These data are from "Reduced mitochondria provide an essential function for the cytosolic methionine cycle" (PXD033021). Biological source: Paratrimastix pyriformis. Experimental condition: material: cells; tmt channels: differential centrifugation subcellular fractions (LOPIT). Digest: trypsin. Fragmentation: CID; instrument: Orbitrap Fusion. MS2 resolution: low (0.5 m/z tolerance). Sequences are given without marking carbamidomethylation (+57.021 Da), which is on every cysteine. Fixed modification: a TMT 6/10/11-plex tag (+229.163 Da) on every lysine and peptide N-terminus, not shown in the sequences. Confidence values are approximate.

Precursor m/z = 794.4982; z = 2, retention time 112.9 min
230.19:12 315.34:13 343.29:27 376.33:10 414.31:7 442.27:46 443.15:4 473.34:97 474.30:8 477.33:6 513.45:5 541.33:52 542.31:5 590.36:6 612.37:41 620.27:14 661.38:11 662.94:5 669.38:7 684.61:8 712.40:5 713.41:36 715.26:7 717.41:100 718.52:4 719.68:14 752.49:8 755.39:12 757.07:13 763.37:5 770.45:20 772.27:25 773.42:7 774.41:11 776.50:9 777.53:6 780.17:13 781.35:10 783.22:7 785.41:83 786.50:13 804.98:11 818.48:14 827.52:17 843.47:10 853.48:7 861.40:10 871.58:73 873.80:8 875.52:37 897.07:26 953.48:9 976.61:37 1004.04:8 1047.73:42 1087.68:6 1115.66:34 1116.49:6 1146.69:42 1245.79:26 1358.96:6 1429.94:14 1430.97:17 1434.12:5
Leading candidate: LVVATGTPFPK
ID confidence: almost certain
Modifications: only the fixed ones
Formula: C70[13C]8H128N14[15N]2O18
Calculated mass: 1586.9802 Da
Mass error: +1.1 ppm
Protein: Rubisco LSMT substrate-binding domain-containing protein (PAPYR_4681, A0ABQ8UNT8)
Location: 247-257
Order not shown by the fragments: none
Ion assignments: 315.34 = a1, 343.29 = b1, 376.33 = y1, 414.31 = a2, 442.27 = b2, 443.15 = b2 isotope, 473.34 = y2, 474.30 = y2 isotope, 513.45 = a3, 541.33 = b3, 542.31 = b3 isotope, 612.37 = b4, 620.27 = y3, 713.41 = b5, 717.41 = y4, 718.52 = y4 isotope, 752.49 = b6-18, 770.45 = b6, 785.41 = precursor-18^2+, 818.48 = y5, 853.48 = b7-18, 871.58 = b7, 875.52 = y6, 976.61 = y7, 1047.73 = y8, 1087.68 = a9, 1115.66 = b9, 1116.49 = b9 isotope, 1146.69 = y9, 1245.79 = y10